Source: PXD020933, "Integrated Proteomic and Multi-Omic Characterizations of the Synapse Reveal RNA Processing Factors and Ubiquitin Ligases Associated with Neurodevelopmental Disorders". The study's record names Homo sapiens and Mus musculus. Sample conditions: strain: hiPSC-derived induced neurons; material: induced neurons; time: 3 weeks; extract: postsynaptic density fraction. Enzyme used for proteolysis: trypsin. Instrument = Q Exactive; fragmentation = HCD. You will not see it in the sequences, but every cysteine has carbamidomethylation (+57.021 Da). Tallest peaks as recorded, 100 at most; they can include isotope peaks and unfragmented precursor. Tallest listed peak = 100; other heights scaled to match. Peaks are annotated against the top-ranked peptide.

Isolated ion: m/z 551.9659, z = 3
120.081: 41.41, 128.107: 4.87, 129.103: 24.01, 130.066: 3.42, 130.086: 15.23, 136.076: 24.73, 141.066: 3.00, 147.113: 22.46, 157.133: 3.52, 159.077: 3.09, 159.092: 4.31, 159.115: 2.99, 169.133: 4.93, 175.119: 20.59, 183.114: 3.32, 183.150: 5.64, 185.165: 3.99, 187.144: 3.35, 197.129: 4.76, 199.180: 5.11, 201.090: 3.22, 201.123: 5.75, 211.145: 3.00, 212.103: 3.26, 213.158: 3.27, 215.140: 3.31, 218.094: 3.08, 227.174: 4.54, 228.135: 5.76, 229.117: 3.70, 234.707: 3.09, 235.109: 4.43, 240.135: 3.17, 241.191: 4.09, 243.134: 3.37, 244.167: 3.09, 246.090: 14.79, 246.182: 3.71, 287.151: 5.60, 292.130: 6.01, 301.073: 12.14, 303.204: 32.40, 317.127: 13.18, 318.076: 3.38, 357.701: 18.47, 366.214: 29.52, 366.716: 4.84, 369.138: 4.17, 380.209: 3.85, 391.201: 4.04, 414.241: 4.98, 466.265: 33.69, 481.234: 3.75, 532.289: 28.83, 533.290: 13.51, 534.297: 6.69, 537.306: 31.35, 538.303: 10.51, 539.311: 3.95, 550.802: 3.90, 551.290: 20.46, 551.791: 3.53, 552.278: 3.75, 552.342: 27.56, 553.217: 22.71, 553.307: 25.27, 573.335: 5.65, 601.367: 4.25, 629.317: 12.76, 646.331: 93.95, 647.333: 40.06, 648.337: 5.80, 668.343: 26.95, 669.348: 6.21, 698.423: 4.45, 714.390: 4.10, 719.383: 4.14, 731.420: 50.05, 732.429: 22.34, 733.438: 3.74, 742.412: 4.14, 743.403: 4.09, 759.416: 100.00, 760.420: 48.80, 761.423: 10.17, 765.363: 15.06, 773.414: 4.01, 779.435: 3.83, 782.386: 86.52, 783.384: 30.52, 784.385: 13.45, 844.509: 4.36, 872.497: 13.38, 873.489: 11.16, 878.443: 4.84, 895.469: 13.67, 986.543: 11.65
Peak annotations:
* 147.113 = y1
* 246.182 = y2
* 303.204 = y3
* 466.265 = y4
* 537.306 = y5
* 668.343 = y6
* 782.386 = y7
* 895.469 = y8
* 532.289 = b4
* 646.331 = b5
* 759.416 = b6
* 380.209 = b6^2
* 872.497 = b7
* 986.543 = b8
* 129.103 = y1-H2O
* 130.086 = y1-NH3
* 765.363 = y7-NH3
* 878.443 = y8-NH3
* 287.151 = b2-NH3
* 731.420 = a6
* 844.509 = a7
* 199.180 = int(LL-CO)
* 201.123 = int(LD-CO)
* 218.094 = int(NM-CO)
* 227.174 = int(LL)
* 228.135 = int(NL)
* 229.117 = int(LD)
* 235.109 = int(AY)
* 246.090 = int(NM)
* 292.130 = int(AYG)
* 317.127 = int(NMA)
* 120.081 = Imm-F
* 136.076 = Imm-Y
* 533.290 = b4 isotope
* 534.297 = b4 2nd isotope
* 647.333 = b5 isotope
* 648.337 = b5 2nd isotope
* 669.348 = y6 isotope
* 732.429 = a6 isotope
* 733.438 = a6 2nd isotope
* 760.420 = b6 isotope
* 761.423 = b6 2nd isotope
* 783.384 = y7 isotope
* 784.385 = y7 2nd isotope
Sequence: FRLDNLLNMAYGVK
ID confidence: very high
Close rivals: nothing close
Calculated monoisotopic mass: 1652.8708 Da; Matched intensity: 72%; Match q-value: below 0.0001